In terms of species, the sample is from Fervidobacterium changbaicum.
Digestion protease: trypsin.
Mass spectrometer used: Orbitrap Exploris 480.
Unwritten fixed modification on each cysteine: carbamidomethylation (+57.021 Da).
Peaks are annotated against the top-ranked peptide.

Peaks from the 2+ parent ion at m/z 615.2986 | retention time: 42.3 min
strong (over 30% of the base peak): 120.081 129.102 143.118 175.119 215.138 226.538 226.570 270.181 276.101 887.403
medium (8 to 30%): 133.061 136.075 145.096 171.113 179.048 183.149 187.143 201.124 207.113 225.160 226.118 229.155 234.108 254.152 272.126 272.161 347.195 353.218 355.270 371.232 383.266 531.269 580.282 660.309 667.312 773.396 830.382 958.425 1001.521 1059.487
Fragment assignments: 120.08 imm F | 136.08 imm Y | 143.12 a2 | 171.11 b2 | 175.12 y1 | 254.15 b3-H2O | 272.16 b3 | 580.28 y5 | 667.31 y6 | 830.38 y7 | 887.40 y8 | 1059.49 y10
Candidates, best first:
- GITAGYSGSFNR (confidence 0.99)
Theoretical neutral mass: 1228.5836 Da; Precursor error: -0.8 ppm; Matched intensity: 31%; Bond coverage: 7 of 11; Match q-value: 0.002; Taxon: Fervidobacterium changbaicum; Measured neutral mass: 1228.583 Da